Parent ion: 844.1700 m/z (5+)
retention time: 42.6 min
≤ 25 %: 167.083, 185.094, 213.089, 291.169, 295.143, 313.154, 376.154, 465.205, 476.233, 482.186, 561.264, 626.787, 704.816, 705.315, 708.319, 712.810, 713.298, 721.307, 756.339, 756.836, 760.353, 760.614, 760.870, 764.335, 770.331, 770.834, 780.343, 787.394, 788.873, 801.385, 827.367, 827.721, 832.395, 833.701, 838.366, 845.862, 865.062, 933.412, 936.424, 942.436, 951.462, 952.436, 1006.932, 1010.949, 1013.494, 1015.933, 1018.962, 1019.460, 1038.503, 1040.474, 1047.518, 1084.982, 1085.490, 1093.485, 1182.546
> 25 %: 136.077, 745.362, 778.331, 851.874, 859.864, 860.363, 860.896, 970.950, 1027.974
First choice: [+43.0058]-MNGHISNHPSSFGM[+15.9949]YPSQMNGYGSSPTFSQTDREHGSK
Confidence in the match: fair, 65%
Other contenders: [+43.0058]-MNGHISNHPSSFGMYPSQM[+15.9949]NGYGSSPTFSQTDREHGSK [speculative, 10%]; [+43.0058]-M[+15.9949]NGHISNHPSSFGMYPSQMNGYGSSPTFSQTDREHGSK [speculative, 10%]
Protein: Epidermal growth factor receptor kinase substrate 8 (EPS8, Q12929)
What each peak is, taking the likeliest candidate:
- 860.896: y16++
- 860.363: b15++
- 136.077: imm(Y)
- 970.950: y18++
- 1027.974: y19++
- 745.362: y13++
- 942.436: y17++
- 313.154: PSQ internal
- 705.315: b13++
- 832.395: y15++
- 1093.485: y20++
- 295.143: PSQ-H2O internal
- 788.873: y14++
- 1019.460: y19-NH3++
- 1085.490: y20-NH3++ iso1
- 1084.982: y20-NH3++
- 291.169: y3
- 185.094: PS internal
- 1040.474: y9-NH3
- 1018.962: y19-H2O++
- 167.083: PS-H2O internal

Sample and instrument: The sample comes from Homo sapiens. Proteolytic enzyme: trypsin. The technique used to fragment the peptides was HCD.